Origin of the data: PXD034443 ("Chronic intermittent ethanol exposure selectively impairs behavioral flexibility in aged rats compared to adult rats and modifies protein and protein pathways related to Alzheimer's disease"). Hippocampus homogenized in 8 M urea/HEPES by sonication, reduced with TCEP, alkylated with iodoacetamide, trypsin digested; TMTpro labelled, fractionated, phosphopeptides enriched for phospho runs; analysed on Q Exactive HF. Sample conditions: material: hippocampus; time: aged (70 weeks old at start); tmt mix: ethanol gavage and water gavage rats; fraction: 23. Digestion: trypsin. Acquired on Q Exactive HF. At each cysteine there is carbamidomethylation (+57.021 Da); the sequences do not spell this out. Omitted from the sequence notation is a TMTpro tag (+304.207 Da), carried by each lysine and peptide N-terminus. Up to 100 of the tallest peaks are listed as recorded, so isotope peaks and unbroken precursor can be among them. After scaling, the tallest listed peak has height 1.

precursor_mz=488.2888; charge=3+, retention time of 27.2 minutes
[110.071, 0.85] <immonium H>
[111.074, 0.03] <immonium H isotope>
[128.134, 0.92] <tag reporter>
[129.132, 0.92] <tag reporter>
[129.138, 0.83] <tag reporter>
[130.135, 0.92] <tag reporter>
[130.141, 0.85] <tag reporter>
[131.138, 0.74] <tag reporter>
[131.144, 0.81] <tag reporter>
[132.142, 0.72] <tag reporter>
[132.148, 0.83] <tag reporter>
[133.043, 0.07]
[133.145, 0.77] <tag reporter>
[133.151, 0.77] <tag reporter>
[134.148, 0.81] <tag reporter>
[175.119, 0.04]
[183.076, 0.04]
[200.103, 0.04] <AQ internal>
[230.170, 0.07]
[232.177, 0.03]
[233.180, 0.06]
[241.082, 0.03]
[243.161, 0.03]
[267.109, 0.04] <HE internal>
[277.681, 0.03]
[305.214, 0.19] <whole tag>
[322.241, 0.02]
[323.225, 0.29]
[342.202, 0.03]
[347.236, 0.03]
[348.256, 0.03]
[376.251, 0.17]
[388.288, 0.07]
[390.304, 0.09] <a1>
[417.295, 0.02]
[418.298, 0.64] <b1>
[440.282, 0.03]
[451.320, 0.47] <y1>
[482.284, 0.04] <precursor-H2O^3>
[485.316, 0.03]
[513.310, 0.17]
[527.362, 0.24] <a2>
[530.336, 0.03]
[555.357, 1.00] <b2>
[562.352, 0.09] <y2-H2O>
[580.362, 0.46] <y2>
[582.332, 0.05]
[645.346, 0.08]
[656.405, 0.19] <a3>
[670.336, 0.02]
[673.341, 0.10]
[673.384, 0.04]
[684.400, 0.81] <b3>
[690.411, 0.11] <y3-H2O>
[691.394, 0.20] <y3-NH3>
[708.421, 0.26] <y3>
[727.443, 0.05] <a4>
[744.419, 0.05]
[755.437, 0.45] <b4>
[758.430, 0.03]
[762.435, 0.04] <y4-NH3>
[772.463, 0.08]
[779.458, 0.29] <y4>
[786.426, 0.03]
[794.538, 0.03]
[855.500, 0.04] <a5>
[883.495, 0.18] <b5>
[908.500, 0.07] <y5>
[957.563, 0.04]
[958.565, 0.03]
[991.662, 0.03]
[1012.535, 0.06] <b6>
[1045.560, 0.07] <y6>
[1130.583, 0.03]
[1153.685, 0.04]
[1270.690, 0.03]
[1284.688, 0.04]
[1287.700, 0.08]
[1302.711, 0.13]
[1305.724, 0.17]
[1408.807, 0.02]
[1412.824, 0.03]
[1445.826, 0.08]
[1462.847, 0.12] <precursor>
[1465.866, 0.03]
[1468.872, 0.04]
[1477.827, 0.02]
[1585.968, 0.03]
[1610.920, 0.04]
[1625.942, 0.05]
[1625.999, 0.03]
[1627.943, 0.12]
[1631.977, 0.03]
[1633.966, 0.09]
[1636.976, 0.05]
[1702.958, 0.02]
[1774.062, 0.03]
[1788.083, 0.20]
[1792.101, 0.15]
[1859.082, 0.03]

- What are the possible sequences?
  {"LHEAQEK": "secure, 99%"}

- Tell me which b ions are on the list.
  b1, b2, b3, b4, b5 and b6.